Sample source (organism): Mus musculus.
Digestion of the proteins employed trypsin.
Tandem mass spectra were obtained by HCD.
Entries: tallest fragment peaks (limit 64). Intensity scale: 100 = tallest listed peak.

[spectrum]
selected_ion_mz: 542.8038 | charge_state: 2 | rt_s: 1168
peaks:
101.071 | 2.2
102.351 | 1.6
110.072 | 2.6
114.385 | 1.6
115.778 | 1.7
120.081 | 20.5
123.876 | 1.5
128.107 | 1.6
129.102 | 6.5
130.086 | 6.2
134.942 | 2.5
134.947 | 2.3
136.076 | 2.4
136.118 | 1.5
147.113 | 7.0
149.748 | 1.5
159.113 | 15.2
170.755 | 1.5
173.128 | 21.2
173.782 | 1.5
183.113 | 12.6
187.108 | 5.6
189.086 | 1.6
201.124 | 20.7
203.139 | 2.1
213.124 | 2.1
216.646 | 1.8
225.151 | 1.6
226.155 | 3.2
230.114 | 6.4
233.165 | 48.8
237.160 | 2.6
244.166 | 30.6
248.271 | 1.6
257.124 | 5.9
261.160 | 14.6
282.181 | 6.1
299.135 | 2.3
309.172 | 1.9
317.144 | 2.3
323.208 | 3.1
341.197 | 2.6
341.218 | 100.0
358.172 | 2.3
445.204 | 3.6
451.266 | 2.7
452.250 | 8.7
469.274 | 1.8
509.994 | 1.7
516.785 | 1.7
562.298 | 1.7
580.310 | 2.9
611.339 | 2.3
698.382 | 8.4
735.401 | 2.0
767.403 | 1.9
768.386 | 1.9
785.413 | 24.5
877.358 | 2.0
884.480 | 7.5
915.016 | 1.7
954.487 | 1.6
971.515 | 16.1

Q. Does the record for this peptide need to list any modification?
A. No, there is none to report.

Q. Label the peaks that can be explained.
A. 147.113 y1 +K; 244.166 y2 +P; 341.218 y3 +P; 469.274 y4 +Q; 698.382 y6 +TQ; 785.413 y7 +S; 884.480 y8 +V; 971.515 y9 +S; 201.124 b2 +IS; 129.102 y1-H2O; 130.086 y1-NH3; 226.155 y2-H2O; 323.208 y3-H2O; 451.266 y4-H2O; 452.250 y4-NH3; 580.310 y5-NH3; 767.403 y7-H2O; 768.386 y7-NH3; 954.487 y9-NH3; 183.113 b2-H2O; 282.181 b3-H2O; 173.128 a2; 159.113 SV-CO internal; 187.108 SV internal; 189.086 ST internal; 230.114 TQ internal; 257.124 QQ internal; 299.135 STQ-H2O internal; 317.144 STQ internal; 358.172 TQQ internal; 445.204 STQQ internal; 101.071 imm(Q)

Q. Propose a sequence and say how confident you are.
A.
  ISVSTQQPPK 99%

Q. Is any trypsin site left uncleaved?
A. No site was missed.

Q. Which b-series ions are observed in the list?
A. b2.

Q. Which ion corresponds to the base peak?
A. m/z 341.218, ion y3, the last 3 residues (PPK), charge 1+.

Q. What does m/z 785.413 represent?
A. Ion: y7. m/z: 785.413. Corresponds to the last 7 residues (STQQPPK), charge 1+.